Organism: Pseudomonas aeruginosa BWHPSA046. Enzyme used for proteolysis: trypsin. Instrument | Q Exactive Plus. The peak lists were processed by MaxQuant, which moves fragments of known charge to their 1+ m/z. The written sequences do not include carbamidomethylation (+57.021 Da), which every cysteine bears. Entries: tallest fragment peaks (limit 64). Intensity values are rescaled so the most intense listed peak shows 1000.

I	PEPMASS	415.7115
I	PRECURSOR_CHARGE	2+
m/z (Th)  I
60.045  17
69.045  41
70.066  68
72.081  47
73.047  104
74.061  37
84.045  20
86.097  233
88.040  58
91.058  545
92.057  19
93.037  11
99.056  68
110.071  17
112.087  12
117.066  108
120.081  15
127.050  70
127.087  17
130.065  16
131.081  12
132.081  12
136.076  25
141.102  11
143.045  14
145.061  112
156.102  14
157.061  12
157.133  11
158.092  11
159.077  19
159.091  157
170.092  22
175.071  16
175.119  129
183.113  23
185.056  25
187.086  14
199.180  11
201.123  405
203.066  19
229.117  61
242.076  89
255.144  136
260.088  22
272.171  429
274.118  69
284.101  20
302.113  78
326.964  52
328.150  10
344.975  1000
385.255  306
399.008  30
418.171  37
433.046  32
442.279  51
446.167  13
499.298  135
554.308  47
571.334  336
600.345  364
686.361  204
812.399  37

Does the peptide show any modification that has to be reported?
No modifications to list.

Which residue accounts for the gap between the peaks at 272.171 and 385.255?
The peaks are 113.084 apart, matching leucine or isoleucine (L/I) with residue mass 113.084.

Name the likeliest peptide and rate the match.
GSDWIPR (99%)

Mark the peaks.
60.05,imm(S)
70.07,imm(P)
86.10,imm(L/I)
88.04,imm(D)
112.09,imm(R-NH3)
117.07,a2
127.05,b2-H2O
145.06,b2
158.09,y1-NH3
159.09,imm(W)
175.07,internal-SD-CO
175.12,y1
185.06,internal-SD-H2O
203.07,internal-SD
242.08,b3-H2O
255.14,y2-NH3
260.09,b3
272.17,y2
274.12,internal-DW-CO
302.11,internal-DW
385.26,y3
418.17,a4
446.17,b4
554.31,y4-NH3
571.33,y4
686.36,y5